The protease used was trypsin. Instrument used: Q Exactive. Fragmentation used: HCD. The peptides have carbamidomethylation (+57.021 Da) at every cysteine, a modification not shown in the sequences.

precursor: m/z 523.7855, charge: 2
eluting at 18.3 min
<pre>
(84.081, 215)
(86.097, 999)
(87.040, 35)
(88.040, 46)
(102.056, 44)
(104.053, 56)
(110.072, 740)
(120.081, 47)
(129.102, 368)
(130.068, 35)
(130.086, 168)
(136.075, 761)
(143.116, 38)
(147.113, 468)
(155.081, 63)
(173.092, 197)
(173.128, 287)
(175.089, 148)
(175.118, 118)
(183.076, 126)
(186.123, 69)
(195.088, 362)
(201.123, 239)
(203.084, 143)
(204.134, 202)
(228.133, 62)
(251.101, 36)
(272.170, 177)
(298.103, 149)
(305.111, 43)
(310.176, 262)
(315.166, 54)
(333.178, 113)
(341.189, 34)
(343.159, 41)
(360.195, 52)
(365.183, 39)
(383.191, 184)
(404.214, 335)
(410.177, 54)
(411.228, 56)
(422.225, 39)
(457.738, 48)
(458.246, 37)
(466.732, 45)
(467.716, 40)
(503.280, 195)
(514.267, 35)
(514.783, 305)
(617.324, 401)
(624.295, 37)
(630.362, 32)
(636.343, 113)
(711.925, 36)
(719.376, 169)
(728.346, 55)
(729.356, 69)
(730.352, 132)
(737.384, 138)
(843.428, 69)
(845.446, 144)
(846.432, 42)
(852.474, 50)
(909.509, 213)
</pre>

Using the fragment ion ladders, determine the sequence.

The precursor has m/z 523.7855 and charge 2+, which gives a neutral mass of 1045.556 Da.

y-ion ladder, read starting at the C-terminus, from H2O plus a proton (19.018):
y1 147.113: +128.095 = K
y2 310.176: +163.063 = Y
y3 411.228: +101.052 = T
y? 852.474: +441.246 = an open gap
y? 909.509: +57.035 = G
Last y -> MH+ (whole peptide): 137.05 = H

b ladder as read from the N-terminus, with a proton (1.007) as the base:
b2 195.088: +194.081 = a gap (could be G + H, in either order)
b? 410.177: +215.089 = a gap (could be N + T, or Q + S, in either order)
b? 636.343: +226.166 = maybe L/I + L/I
b? 737.384: +101.041 = T
The gap from the last b ion to the whole peptide (MH+, less water) is 291.17, which corresponds to a gap (could be K + Y, in either order)

So far the sequence reads HG{215.089}{226.166}TYK, with masses in place of the unread parts.

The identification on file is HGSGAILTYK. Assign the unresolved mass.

SGA weighs 215.091, for the gap of 215.089.
IL weighs 226.168, for the gap of 226.166.
Peptide mass: 1045.556 Da (calculated).

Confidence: 0.99
Peaks accounted for:
84.081,imm. K-NH3
86.097,imm. L/I
110.072,imm. H
129.102,y1-H2O+
130.086,y1-NH3+
136.075,imm. Y
147.113,y1+
195.088,b2+
310.176,y2+
360.195,b8-H2O++
410.177,b5+
411.228,y3+
514.783,prec-H2O++
636.343,b7+
719.376,b8-H2O+
737.384,b8+
852.474,y8+
909.509,y9+